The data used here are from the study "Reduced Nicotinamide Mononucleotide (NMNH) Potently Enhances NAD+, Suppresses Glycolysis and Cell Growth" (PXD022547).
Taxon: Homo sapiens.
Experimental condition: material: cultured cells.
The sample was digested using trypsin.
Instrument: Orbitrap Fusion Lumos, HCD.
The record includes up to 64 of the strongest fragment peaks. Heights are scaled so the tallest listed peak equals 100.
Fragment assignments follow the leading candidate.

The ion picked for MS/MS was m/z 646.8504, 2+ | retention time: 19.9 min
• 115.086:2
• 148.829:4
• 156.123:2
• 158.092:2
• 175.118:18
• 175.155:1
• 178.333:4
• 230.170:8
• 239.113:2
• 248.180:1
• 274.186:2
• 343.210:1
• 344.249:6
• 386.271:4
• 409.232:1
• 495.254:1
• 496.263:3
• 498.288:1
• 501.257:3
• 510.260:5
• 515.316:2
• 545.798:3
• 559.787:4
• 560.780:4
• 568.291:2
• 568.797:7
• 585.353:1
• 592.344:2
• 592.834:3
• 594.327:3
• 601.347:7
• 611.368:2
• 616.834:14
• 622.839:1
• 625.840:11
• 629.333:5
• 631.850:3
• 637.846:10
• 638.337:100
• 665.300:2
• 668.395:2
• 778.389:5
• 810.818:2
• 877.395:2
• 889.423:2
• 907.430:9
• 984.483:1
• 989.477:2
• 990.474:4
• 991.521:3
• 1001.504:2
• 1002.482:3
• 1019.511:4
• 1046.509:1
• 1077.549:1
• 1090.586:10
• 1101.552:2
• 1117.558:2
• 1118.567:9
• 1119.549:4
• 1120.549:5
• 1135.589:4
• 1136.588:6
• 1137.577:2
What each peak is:
175.118: y1 +R
274.186: y2 +V
665.300: y6
778.389: y7 +L
907.430: y8 +E
386.271: b1 +(+229.16)-R
515.316: b2 +E
343.210: b4(2+) +LG
1019.511: b7 +C(+57.02)SS
510.260: b7(2+)
1118.567: b8 +V
559.787: b8(2+)
158.092: y1-17
889.423: y8-18
498.288: b2-17
611.368: b3-17
668.395: b4-17
1001.504: b7-18
1002.482: b7-17
501.257: b7-18(2+)
1101.552: b8-17
991.521: a7
1090.586: a8
637.846: precursor-18(2+)
638.337: precursor-17(2+)
230.170: tag ion
Best match: (+229.16)-RELGC(+57.02)SSVR
Chance of being right: 0.99
Chemical formula: C49[13C]4H94N17[15N]O17S; Error: -0.6 ppm; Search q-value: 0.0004; Organism: Homo sapiens; Stretches of unproven order: C5-S7